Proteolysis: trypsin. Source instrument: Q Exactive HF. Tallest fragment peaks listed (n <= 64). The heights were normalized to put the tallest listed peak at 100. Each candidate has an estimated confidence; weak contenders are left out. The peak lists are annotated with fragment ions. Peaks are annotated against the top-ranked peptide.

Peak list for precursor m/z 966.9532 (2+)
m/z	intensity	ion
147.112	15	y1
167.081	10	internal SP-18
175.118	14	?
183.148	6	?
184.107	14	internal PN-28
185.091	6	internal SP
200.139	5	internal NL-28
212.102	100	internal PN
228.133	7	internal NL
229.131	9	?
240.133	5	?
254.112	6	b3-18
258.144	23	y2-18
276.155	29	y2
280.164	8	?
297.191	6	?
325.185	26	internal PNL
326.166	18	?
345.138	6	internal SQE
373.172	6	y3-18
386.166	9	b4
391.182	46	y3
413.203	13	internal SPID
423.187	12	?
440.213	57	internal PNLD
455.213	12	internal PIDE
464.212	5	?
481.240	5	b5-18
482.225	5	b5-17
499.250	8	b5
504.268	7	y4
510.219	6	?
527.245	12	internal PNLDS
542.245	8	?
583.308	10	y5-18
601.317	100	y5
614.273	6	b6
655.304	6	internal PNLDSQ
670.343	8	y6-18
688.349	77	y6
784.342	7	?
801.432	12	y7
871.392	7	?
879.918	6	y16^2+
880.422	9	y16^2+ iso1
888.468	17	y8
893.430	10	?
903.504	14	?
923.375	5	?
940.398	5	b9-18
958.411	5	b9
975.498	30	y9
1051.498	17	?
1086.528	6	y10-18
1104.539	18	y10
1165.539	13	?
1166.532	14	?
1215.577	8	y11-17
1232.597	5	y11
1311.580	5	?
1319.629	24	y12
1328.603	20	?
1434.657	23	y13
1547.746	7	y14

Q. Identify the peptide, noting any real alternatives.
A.
1) SSPNLDSQESSISPIDEK: almost certain, 99%

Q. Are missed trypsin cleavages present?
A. None.

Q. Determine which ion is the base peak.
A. The annotation at m/z 601.317 is y5, which stands for the last 5 residues (PIDEK), charge 1+.

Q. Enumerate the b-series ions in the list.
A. b4, b5, b6 and b9.

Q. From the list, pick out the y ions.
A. y1, y2, y3, y4, y5, y6, y7, y8, y9, y10, y11, y12, y13, y14 and y16.